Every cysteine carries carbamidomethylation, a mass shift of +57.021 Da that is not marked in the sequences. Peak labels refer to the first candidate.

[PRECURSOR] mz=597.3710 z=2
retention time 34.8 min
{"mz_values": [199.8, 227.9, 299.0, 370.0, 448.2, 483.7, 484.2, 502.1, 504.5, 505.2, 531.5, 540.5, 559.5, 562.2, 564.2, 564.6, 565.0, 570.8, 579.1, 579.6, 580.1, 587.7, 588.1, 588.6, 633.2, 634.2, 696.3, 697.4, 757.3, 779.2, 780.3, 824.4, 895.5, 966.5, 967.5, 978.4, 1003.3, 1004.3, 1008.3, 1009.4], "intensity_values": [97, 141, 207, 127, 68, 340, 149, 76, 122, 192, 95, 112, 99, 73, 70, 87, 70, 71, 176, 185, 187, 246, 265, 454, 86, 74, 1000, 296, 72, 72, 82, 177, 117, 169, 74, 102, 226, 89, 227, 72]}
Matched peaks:
* 502.1 = y4
* 696.3 = y6
* 824.4 = y7
* 895.5 = y8
* 448.2 = y8++
* 966.5 = y9
* 483.7 = y9++
* 540.5 = y10++
* 227.9 = b2
* 299.0 = b3
* 370.0 = b4
* 199.8 = a2
* 588.6 = parent-H2O++
* 697.4 = y6 isotope
* 967.5 = y9 isotope
Proposed sequence: NIAAKPPLTIR (near certain, 99%)
PTMs: none | Mass error: -1.5 ppm | Bond coverage: 6 of 10 | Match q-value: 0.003 | Order not shown by the fragments: L8-R11

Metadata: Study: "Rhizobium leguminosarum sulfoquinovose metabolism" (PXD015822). Sample origin: Rhizobium cf. leguminosarum. Sample details: material: whole cell lysate; treatment: sulfoquinovose. The protease used was trypsin. Instrument: LTQ Orbitrap Elite; fragmentation: CID. MS2 resolution: low (0.5 m/z tolerance).